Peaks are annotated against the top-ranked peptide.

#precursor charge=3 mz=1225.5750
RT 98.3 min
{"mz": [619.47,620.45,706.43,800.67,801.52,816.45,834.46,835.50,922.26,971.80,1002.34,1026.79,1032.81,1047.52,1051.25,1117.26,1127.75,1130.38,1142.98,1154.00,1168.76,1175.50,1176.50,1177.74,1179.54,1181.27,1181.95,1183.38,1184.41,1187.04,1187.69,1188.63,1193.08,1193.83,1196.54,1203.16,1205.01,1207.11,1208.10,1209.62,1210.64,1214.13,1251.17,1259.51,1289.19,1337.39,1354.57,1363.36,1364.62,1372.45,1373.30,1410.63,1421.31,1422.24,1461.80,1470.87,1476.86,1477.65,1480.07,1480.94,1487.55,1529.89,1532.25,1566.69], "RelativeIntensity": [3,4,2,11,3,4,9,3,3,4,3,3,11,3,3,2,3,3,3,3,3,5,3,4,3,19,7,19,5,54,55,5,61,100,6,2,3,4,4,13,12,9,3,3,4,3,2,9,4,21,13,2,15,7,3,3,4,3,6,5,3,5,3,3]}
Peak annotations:
ion	m/z
prec-H3PO4+++	1193.08
y26-H3PO4++ or y25++	1372.45
y26++	1421.31
y11	1209.62
y11 M+1	1210.64
y29-H3PO4+++	1032.81
y14++	800.67
b7	834.46
y21++	1177.74
b7-H2O	816.45
b14-H2O	1461.80
b7 M+1	835.50
y24++	1337.39
y16++	922.26
b5	619.47
b15	1566.69
b6	706.43
Shortlist:
#1 (-17.03)-QSPWHSQPAGVYASSS(+79.97)VQDFSRPPPQLLSTSNR, 45%
#2 (-17.03)-QSPWHSQPAGVYAS(+79.97)SSVQDFSRPPPQLLSTSNR, 20%
#3 (-17.03)-QSPWHSQPAGVYASS(+79.97)SVQDFSRPPPQLLSTSNR, 15%
Precursor neutral mass: 3673.703 Da

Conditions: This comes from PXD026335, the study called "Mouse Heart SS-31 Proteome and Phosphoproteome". Taxon: Mus musculus. Digestion enzyme: trypsin. The method of fragmentation was CID. Fragment m/z values are accurate only to about 0.5.